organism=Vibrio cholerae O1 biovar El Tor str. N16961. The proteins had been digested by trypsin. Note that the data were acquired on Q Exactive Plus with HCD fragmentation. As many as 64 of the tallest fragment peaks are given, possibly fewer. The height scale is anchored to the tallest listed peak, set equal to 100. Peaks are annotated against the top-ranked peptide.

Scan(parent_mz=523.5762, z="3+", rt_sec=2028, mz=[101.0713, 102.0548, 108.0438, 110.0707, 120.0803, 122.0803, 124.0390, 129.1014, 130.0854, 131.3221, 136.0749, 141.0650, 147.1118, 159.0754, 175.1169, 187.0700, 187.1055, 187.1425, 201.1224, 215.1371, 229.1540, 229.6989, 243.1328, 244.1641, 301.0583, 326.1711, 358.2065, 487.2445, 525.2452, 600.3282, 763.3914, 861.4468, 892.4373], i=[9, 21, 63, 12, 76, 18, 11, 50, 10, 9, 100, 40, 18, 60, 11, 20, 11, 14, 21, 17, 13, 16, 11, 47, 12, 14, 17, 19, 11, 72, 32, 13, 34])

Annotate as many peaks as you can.
y1 +K at 147.1118; y2 +P at 244.1641; y3 +N at 358.2065; y4 +E at 487.2445; y5 +L at 600.3282; y6 +Y at 763.3914; y7 +E at 892.4373; b2 +GE at 187.0700; y1-H2O at 129.1014; y1-NH3 at 130.0854; a2 at 159.0754; internal TL-CO at 187.1425; internal TL at 215.1371; internal LE at 243.1328; imm E at 102.0548; imm Y at 136.0749

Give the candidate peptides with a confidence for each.
GEETLM(ox)EYLENPK
Confidence: high

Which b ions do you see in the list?
b2.

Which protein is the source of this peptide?
Cytochrome c (CYCS, P62894, Bos taurus), residues 61 to 73.

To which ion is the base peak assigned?
The signal at m/z 136.0749 corresponds to imm Y, namely the immonium ion of tyrosine.